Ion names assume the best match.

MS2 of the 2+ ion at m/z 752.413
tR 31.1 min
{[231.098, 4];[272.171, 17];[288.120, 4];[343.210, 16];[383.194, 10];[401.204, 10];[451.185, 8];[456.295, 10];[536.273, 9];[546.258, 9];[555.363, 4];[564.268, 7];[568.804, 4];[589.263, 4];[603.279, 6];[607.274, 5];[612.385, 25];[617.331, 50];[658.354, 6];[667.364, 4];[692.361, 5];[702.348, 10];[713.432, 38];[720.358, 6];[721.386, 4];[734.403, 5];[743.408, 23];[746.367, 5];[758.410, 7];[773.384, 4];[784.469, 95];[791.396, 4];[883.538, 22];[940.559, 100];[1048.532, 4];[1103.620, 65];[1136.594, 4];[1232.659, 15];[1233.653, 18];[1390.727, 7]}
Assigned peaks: int. TE at 231.098 | y2 at 272.171 | int. GTE at 288.120 | y3 at 343.210 | b4-H2O at 383.194 | b4 at 401.204 | int. GTEY at 451.185 | y4 at 456.295 | a5 at 536.273 | b5-H2O at 546.258 | y5 at 555.363 | b5 at 564.268 | b6-H2O at 603.279 | y6 at 612.385 | y13-H2O++ at 658.354 | y13++ at 667.364 | a7 at 692.361 | b7-H2O at 702.348 | y7 at 713.432 | b7 at 720.358 | prec-H2O++ at 743.408 | b8-H2O at 773.384 | y8 at 784.469 | b8 at 791.396 | y9 at 883.538 | y10 at 940.559 | b11 at 1048.532 | y11 at 1103.620 | b13 at 1232.659 | b13 isotope at 1233.653 | y14 at 1390.727
Rank 1: IGTEYGVATGVLAPR (secure)
Formula: C67H110N18O21
Backbone bonds with an ion: 12 of 14
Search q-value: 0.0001
Protein: Prolyl tripeptidyl peptidase (ptpA2, A0A0D8FVB9)
Residues: 384-398
Order not fixed by the main ion series: T3-E4, P14-R15

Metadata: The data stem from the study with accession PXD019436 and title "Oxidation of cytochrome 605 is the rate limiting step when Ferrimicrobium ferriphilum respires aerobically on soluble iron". In terms of species, the sample is from Ferrimicrobium acidiphilum DSM 19497. Digestion of the proteins employed trypsin. Instrument and fragmentation method: Orbitrap Fusion, HCD.